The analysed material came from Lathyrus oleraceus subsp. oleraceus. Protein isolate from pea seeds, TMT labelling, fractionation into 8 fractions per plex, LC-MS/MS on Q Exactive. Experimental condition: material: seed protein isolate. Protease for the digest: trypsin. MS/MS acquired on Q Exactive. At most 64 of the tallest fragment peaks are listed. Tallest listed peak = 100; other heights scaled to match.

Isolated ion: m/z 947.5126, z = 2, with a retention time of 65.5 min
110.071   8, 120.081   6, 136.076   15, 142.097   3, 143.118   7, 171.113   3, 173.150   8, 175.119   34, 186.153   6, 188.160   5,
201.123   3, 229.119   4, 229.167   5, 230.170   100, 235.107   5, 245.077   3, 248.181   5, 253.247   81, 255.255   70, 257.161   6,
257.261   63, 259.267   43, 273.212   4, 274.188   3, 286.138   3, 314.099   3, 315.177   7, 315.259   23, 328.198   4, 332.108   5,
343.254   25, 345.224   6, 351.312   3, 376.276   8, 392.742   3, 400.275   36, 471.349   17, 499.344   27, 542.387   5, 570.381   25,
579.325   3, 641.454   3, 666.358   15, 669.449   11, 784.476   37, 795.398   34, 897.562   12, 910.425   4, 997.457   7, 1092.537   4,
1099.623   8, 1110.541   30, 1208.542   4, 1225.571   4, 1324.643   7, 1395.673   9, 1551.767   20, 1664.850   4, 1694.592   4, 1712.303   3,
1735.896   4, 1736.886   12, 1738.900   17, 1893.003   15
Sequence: [TMT6plex]-IGVAVDLSDESAYAVR
Reliability: 99%
Modifications: a TMT 6/10/11-plex tag on the N-terminus
Theoretical neutral mass: 1893.0046 Da
Mass error: +3.2 ppm
Share of listed intensity explained: 60%
Bond coverage: 14 of 15
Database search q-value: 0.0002
Protein's organism: Pisum sativum
Measured neutral mass: 1893.011 Da
Order not fixed by the main ion series: A12-Y13
Assigned peaks:
110.071   8 [n/a], 120.081   6 [n/a], 136.076   15 [immonium Y], 142.097   3 [n/a], 143.118   7 [int(VA-28)], 171.113   3 [int(VA)], 173.150   8 [n/a], 175.119   34 [y1], 186.153   6 [n/a], 188.160   5 [n/a],
201.123   3 [int(LS)], 229.119   4 [int(DL)], 229.167   5 [n/a], 230.170   100 [intact tag], 235.107   5 [int(AY)], 245.077   3 [int(DE)], 248.181   5 [n/a], 253.247   81 [n/a], 255.255   70 [n/a], 257.161   6 [y2-17],
257.261   63 [n/a], 259.267   43 [n/a], 273.212   4 [n/a], 274.188   3 [y2], 286.138   3 [int(AVD)], 314.099   3 [int(SDE-18)], 315.177   7 [n/a], 315.259   23 [a1], 328.198   4 [y3-17], 332.108   5 [int(SDE)],
343.254   25 [b1], 345.224   6 [y3], 351.312   3 [n/a], 376.276   8 [n/a], 392.742   3 [n/a], 400.275   36 [b2], 471.349   17 [a3], 499.344   27 [b3], 542.387   5 [a4], 570.381   25 [b4],
579.325   3 [y5], 641.454   3 [a5], 666.358   15 [y6], 669.449   11 [b5], 784.476   37 [b6], 795.398   34 [y7], 897.562   12 [b7], 910.425   4 [y8], 997.457   7 [y9], 1092.537   4 [y10-18],
1099.623   8 [b9], 1110.541   30 [y10], 1208.542   4 [y11-17], 1225.571   4 [y11], 1324.643   7 [y12], 1395.673   9 [y13], 1551.767   20 [y15], 1664.850   4 [n/a], 1694.592   4 [n/a], 1712.303   3 [n/a],
1735.896   4 [n/a], 1736.886   12 [n/a], 1738.900   17 [n/a], 1893.003   15 [n/a]